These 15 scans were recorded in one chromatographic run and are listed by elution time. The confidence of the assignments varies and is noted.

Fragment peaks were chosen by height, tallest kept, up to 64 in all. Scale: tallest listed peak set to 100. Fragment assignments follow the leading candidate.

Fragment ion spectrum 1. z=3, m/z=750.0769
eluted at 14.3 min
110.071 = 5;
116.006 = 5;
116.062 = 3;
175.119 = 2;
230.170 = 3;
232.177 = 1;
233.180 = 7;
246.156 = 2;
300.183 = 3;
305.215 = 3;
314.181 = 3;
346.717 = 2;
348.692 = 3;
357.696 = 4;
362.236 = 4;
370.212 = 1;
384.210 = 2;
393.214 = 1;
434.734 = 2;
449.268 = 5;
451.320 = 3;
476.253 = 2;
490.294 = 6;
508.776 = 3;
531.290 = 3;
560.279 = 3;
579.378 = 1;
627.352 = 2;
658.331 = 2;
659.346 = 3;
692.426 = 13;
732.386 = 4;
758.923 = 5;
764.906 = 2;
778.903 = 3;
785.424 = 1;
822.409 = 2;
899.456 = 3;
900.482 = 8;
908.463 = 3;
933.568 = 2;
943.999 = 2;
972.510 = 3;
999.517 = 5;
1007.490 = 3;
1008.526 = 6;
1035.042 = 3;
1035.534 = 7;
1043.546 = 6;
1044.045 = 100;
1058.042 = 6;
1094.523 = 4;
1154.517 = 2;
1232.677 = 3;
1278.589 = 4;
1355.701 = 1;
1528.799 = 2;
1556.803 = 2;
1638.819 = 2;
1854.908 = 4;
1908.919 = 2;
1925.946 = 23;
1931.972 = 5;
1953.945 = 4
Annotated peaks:
305.215  intact tag
346.717  y4++
362.236  b1
449.268  b2
451.320  y1
508.776  b8++
579.378  y3
658.331  b11++
692.426  y4
732.386  b5
758.923  y13++
778.903  b14++
899.456  b17++
900.482  y16++
933.568  y7
943.999  y17++
999.517  b8-NH3
1232.677  y10
1528.799  a14
1556.803  b14
Top hit: (tmtpro)-GSPGEAGRP(ox)GEAGLP(ox)GAK(tmtpro)
Reliability: uncertain

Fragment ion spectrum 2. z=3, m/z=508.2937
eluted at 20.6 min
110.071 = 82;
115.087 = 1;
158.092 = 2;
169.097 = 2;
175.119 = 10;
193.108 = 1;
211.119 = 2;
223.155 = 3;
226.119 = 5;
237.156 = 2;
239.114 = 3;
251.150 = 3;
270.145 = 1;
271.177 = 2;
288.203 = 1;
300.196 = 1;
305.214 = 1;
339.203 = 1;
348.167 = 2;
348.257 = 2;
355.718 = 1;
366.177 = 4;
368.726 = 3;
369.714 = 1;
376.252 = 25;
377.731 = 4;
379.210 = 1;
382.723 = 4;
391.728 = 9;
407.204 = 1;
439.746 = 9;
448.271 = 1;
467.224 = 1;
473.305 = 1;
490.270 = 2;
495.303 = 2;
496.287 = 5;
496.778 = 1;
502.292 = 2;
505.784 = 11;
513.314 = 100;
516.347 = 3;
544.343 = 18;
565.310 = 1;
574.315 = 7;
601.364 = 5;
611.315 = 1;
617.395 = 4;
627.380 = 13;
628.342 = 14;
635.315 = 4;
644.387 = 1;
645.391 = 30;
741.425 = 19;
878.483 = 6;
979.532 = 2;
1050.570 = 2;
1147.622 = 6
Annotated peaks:
110.071  H immonium
158.092  y1-NH3
169.097  int(PA)
175.119  y1
211.119  int(TH-CO)
223.155  int(HL-CO)
226.119  int(PQ)
239.114  int(TH)
251.150  int(HL)
270.145  int(PAT)
271.177  y2-NH3
288.203  y2
305.214  intact tag
339.203  int(PQL)
348.257  a1
366.177  int(HLD)
376.252  b1
382.723  b5-H2O++
391.728  b5++
407.204  int(PATH)
439.746  y7++
448.271  b6++
467.224  int(THLD)
473.305  b2
490.270  y8++
495.303  y4-H2O
496.287  y4-NH3
496.778  b7-H2O++
502.292  precursor-H2O+++
505.784  b7++
513.314  y4
516.347  a3
544.343  b3
565.310  y10-H2O++
574.315  y10++
611.315  y5-NH3
617.395  a4
627.380  b4-H2O
628.342  y5
635.315  int(PATHLD)
645.391  b4
741.425  y6
878.483  y7
979.532  y8
1050.570  y9
1147.622  y10
Top hit: (tmtpro)-APATHLDPQLR
Reliability: secure
Calculated mass: 1521.8588 Da
Mass error: +0.3 ppm
Matched intensity: 95%

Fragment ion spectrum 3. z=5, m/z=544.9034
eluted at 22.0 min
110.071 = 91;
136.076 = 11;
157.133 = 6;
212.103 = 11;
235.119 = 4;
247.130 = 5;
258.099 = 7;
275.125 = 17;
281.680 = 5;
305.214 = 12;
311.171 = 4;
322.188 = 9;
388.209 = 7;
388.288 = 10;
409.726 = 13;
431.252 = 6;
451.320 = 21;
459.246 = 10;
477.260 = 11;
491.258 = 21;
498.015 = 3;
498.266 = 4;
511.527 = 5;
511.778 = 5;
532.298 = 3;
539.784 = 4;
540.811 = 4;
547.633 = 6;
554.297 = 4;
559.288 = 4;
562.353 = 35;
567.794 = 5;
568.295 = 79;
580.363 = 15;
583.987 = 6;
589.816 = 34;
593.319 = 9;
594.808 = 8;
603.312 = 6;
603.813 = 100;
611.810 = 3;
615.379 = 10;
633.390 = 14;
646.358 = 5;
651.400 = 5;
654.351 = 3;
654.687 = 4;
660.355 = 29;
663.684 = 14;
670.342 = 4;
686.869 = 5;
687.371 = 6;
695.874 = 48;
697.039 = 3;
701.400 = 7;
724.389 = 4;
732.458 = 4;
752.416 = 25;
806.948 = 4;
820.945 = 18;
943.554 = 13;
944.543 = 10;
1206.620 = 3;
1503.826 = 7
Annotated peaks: none made
Top hit: not identified

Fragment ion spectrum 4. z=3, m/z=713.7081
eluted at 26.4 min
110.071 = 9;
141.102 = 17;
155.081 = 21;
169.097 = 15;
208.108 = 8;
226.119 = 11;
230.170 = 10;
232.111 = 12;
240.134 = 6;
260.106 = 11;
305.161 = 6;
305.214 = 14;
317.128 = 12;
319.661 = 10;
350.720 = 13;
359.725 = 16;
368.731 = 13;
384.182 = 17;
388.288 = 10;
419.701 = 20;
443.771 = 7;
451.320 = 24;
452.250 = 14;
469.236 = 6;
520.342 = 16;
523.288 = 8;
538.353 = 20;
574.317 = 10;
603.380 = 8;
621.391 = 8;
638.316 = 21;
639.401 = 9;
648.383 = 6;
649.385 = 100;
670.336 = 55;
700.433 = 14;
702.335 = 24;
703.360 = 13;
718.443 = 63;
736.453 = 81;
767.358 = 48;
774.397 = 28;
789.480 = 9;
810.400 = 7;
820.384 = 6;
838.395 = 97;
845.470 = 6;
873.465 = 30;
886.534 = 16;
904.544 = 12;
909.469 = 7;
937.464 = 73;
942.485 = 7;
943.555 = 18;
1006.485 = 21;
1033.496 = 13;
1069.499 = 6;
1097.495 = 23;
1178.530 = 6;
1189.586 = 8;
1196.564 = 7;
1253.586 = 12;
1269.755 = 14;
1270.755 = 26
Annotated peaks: none made
Top hit: no peptide assigned

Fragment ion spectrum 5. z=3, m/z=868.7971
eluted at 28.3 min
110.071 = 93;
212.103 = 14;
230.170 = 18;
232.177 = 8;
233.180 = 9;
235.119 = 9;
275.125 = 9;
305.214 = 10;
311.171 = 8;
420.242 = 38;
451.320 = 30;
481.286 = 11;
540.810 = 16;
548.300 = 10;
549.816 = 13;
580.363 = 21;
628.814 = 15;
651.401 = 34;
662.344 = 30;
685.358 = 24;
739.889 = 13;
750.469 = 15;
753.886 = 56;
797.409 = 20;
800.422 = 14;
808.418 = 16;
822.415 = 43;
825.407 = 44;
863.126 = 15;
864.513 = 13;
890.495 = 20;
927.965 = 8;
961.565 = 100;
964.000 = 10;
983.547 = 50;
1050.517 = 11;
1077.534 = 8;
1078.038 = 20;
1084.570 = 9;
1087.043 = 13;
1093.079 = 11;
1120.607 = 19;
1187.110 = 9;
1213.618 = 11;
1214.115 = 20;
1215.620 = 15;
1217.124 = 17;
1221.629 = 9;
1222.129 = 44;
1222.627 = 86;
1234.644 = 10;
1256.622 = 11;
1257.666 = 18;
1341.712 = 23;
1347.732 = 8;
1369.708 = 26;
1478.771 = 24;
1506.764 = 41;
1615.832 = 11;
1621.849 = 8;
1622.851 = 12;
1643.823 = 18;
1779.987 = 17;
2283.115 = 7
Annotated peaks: none made
Top hit: no confident match

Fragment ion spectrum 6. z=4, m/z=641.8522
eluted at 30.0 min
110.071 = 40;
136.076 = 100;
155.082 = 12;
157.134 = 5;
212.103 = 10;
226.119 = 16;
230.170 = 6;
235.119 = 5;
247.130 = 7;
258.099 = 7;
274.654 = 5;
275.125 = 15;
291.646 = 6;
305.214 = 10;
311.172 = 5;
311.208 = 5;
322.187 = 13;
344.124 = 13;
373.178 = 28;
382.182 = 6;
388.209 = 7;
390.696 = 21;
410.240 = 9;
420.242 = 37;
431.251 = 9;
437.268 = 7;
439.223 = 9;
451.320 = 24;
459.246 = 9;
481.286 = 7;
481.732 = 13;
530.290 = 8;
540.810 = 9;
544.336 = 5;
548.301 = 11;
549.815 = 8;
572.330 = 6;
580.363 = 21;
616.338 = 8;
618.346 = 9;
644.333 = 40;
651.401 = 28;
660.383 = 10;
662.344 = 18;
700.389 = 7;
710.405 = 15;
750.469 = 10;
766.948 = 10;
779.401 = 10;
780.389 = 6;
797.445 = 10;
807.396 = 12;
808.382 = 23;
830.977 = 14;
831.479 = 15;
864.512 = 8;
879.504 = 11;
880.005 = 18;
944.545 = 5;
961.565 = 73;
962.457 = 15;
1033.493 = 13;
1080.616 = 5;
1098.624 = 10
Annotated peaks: none made
Top hit: not identified

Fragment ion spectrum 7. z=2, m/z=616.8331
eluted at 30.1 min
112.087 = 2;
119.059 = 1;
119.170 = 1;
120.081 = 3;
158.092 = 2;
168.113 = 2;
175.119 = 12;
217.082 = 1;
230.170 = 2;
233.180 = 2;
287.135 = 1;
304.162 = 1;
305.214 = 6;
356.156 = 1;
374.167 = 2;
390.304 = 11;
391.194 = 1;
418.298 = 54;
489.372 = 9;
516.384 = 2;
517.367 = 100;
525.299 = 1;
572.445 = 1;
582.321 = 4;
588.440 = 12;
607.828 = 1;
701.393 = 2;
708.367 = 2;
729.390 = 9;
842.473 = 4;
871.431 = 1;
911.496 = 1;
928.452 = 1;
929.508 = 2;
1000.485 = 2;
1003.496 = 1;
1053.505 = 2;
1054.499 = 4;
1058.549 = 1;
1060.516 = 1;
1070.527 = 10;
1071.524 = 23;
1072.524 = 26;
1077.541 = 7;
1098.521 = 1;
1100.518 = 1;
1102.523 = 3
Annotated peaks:
112.087  R-NH3 immonium
120.081  F immonium
158.092  y1-NH3
175.119  y1
287.135  y2-NH3
304.162  y2
305.214  intact tag
374.167  y3-NH3
391.194  y3
525.299  b2
582.321  b3
607.828  precursor-H2O++
701.393  a4
708.367  y6
729.390  b4
842.473  b5
871.431  y7
911.496  b6-H2O
929.508  b6
1058.549  b7
Top hit: (tmtpro)-GYGFLSER
Reliability: probable
Calculated mass: 1231.6522 Da
Mass error: -0.4 ppm
Matched intensity: 17%

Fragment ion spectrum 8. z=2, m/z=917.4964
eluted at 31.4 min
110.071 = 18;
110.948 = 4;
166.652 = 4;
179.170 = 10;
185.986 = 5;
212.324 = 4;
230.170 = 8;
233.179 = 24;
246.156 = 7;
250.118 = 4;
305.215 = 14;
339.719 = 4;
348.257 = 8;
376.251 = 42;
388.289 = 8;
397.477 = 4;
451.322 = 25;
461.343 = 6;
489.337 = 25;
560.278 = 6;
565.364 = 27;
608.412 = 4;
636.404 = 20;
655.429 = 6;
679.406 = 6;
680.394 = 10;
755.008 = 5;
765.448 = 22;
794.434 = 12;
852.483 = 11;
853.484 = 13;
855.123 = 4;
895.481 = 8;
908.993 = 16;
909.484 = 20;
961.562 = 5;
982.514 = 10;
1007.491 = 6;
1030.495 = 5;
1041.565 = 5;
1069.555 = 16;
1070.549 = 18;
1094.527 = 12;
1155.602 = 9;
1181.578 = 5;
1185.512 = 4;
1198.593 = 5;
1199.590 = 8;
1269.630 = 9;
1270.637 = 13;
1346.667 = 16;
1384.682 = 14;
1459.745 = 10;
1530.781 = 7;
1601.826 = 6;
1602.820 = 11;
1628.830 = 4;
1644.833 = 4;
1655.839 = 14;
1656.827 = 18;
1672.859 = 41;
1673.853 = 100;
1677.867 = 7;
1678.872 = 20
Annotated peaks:
305.215  intact tag
348.257  a1
376.251  b1
451.322  y1
461.343  a2
489.337  b2
565.364  y2
608.412  a3
636.404  b3
679.406  y3
765.448  b4
794.434  y4
852.483  b5
895.481  y5
982.514  y6
1069.555  y7
1070.549  y7 M+1
1198.593  y8
1269.630  b9
Top hit: (tmtpro)-ALFESSTN(deam)NNK(tmtpro)
Reliability: favoured
Not ruled out: (tmtpro)-ALFESSTNN(deam)NK(tmtpro), outside chance
Localization is not certain.
Source protein: Unconventional myosin-VI (Myo6, Q64331)
Organism: Mus musculus

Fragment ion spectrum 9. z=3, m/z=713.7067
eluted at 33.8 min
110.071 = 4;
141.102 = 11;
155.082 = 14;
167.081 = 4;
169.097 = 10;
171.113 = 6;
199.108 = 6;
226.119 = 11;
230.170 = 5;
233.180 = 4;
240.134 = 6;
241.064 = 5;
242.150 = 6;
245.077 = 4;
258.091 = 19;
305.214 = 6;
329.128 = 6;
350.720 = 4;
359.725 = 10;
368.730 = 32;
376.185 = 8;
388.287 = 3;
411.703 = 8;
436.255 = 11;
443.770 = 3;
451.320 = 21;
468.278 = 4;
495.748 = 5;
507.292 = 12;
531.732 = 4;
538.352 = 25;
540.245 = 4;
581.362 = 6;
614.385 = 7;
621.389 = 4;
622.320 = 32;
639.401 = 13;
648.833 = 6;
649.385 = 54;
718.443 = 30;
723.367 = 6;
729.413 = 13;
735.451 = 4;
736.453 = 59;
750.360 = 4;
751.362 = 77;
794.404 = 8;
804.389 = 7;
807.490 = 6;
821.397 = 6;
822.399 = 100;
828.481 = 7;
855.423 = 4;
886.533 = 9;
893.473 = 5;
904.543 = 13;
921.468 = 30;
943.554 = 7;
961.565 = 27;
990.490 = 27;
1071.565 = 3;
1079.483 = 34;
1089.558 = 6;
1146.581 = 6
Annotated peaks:
226.119  int(GPA)
305.214  intact tag
359.725  y4-H2O++
368.730  y4++
443.770  y6-H2O++
451.320  y1
538.352  y2
621.389  y3-H2O
639.401  y3
718.443  y4-H2O
736.453  y4
807.490  y5
886.533  y6-H2O
904.543  y6
943.554  y7-H2O
961.565  y7
1079.483  b7
Top hit: (tmtpro)-M(ox)AD(-h2o)EAVC(cam)VGPAPTSK(tmtpro)
Reliability: uncertain
Not ruled out: (tmtpro)-M(ox)ADE(-h2o)AVC(cam)VGPAPTSK(tmtpro), uncertain
Localization is not certain.
Source protein: Propionyl-CoA carboxylase alpha chain, mitochondrial (Pcca, Q91ZA3)
Organism: Mus musculus

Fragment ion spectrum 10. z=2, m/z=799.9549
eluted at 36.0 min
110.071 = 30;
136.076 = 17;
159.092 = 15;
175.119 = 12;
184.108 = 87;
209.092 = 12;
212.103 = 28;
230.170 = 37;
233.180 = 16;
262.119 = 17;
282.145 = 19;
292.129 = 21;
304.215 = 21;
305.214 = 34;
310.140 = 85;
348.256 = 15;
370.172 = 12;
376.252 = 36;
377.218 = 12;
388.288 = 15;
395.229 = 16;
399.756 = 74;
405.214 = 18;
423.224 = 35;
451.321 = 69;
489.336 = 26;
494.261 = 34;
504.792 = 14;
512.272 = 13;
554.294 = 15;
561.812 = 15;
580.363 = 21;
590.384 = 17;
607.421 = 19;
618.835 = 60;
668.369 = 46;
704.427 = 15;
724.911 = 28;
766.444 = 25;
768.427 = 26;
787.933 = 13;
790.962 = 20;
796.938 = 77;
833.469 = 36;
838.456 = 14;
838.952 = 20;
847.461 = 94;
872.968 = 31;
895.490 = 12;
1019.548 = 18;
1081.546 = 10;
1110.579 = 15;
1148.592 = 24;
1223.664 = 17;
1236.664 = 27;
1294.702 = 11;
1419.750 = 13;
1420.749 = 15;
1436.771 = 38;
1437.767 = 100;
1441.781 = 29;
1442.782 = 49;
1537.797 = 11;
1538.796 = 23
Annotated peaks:
159.092  W immonium
305.214  intact tag
348.256  a1
376.252  b1
451.321  y1
489.336  b2
580.363  y2
590.384  b3
704.427  b4
766.444  y3
833.469  b5
895.490  y4
1019.548  b6
1110.579  y6
1148.592  b7
1223.664  y7
Top hit: (tmtpro)-ALTNEWEK(tmtpro)
Reliability: secure
Calculated mass: 1597.8961 Da
Mass error: -0.5 ppm
Matched intensity: 21%
Source protein: Band 4.1-like protein 3 (Epb41l3, Q9WV92)
Organism: Mus musculus

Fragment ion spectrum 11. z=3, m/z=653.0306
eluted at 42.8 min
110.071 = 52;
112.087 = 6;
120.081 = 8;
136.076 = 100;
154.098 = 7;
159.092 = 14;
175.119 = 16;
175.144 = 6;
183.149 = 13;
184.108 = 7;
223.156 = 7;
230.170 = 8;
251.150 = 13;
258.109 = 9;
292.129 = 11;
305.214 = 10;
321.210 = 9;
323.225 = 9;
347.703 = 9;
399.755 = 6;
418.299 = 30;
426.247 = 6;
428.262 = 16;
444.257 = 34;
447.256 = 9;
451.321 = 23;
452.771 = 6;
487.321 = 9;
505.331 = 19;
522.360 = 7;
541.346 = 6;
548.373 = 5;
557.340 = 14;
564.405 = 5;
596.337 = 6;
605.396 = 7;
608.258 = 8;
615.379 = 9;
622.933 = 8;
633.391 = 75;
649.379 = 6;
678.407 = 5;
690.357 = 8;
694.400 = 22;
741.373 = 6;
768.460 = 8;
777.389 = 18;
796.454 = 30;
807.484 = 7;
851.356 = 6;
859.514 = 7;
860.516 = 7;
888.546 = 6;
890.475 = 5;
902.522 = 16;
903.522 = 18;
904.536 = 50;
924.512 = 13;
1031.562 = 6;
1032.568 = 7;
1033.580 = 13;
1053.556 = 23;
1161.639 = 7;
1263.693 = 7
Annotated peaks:
110.071  H immonium
112.087  R-NH3 immonium
136.076  Y immonium
175.119  y1
223.156  int(IH-CO)
251.150  int(IH)
258.109  int(QE)
292.129  int(QY)
305.214  intact tag
347.703  y6++
418.299  b1
426.247  y4-H2O
444.257  y4
452.771  y8++
487.321  b2-H2O
505.331  b2
557.340  y5
605.396  a3
615.379  b3-H2O
633.391  b3
694.400  y6
768.460  a4
796.454  b4
807.484  y7
904.536  y8
924.512  b5
1033.580  y9
1053.556  b6
1161.639  y10
1263.693  b8
Top hit: (tmtpro)-LSQYQEPIHLP(ox)GVR
Reliability: favoured

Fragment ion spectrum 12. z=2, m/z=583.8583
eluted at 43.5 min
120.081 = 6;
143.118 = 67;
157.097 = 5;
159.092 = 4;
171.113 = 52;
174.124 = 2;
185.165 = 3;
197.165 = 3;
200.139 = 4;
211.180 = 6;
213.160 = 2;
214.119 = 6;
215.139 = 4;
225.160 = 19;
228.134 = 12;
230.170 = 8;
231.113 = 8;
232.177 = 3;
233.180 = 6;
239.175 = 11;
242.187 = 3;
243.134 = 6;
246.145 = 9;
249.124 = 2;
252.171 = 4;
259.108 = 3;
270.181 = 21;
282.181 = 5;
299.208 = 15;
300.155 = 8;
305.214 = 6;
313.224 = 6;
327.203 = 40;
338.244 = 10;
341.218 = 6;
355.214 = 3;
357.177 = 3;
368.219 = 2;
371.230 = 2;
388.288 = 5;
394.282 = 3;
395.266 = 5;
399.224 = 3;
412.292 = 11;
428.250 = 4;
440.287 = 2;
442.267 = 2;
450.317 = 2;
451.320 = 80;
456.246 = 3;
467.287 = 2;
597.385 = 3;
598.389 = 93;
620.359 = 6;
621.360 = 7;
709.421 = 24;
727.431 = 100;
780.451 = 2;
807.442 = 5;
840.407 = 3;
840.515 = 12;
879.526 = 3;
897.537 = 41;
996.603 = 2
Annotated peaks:
120.081  F immonium
143.118  a2
157.097  int(VG)
171.113  b2
185.165  int(LV-CO)
213.160  int(LV)
215.139  int(IE-CO)
242.187  a3
243.134  int(IE)
252.171  b3-H2O
270.181  b3
299.208  a4
300.155  int(GIE)
305.214  intact tag
327.203  b4
399.224  int(VGIE)
412.292  a5
440.287  b5
451.320  y1
598.389  y2
709.421  y3-H2O
727.431  y3
840.515  y4
879.526  y5-H2O
897.537  y5
996.603  y6
Top hit: GLVGIEFK(tmtpro)
Reliability: secure
Calculated mass: 1165.7032 Da
Mass error: -0.9 ppm
Matched intensity: 76%
Source protein: Desmoplakin (Dsp, E9Q557)
Organism: Mus musculus

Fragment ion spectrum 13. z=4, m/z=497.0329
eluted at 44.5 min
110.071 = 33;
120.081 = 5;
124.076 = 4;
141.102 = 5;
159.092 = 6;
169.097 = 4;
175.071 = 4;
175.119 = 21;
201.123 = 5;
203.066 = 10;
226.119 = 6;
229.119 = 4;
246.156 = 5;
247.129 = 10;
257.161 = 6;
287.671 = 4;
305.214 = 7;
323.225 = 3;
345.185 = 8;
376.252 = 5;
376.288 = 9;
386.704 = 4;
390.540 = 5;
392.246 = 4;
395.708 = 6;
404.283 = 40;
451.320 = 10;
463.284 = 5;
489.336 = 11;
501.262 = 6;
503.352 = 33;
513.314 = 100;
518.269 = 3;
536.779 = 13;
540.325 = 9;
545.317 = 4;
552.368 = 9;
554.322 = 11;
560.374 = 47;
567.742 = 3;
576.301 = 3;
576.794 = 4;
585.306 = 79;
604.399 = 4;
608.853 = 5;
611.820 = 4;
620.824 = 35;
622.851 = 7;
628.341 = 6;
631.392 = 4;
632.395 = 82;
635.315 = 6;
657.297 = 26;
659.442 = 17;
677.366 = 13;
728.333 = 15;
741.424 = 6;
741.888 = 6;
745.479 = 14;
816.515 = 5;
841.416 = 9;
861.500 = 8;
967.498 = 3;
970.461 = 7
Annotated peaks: none made
Top hit: no peptide assigned

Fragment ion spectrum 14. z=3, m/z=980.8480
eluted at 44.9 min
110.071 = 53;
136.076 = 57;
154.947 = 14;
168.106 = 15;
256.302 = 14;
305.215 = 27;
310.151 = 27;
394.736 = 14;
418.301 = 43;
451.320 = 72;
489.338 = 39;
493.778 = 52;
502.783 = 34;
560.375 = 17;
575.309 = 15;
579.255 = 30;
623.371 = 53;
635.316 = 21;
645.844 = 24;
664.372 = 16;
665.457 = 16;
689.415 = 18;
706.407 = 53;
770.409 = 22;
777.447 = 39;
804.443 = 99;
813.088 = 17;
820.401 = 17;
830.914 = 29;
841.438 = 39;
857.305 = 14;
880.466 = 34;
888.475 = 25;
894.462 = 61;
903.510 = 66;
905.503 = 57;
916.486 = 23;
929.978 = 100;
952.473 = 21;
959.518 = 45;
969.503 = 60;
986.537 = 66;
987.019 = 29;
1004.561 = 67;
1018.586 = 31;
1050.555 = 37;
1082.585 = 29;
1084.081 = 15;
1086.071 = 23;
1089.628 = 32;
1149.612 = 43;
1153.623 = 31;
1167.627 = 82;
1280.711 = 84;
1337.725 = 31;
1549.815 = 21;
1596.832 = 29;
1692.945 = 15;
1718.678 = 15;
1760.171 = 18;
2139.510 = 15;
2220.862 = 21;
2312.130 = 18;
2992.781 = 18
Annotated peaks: none made
Top hit: unidentified

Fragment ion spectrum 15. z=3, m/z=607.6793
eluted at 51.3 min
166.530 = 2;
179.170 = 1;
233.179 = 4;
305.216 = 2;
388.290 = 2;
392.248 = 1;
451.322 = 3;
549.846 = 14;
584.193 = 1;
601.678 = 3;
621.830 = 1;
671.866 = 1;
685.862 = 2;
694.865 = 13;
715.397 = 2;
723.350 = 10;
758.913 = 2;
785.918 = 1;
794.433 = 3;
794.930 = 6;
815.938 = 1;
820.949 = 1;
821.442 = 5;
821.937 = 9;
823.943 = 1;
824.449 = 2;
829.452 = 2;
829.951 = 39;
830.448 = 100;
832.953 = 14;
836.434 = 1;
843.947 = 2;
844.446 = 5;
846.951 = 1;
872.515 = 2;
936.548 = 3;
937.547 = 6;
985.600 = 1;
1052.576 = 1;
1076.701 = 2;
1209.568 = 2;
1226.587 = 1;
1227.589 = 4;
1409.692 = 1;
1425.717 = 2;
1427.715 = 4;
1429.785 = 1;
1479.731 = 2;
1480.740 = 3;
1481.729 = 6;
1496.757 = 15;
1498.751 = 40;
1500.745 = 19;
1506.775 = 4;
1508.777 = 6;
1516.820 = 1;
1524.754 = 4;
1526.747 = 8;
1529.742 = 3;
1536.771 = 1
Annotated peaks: none made
Top hit: not identified

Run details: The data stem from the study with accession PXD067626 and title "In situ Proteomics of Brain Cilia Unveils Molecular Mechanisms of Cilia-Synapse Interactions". The origin of the sample is Mus musculus. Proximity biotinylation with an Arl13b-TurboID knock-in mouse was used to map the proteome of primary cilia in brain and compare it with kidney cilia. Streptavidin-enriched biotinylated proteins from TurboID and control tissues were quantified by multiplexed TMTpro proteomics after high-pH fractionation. Streptavidin bead enrichment of biotinylated proteins, on-bead trypsin digestion, TMTpro labelling, pooling, high-pH reversed-phase fractionation (6 or 12 fractions); nanoLC on Accucore C18 with FAIMS on Orbitrap Exploris 480 or Ascend, HCD MS2. Protein digestion was performed with trypsin. Which fragmentation method? HCD.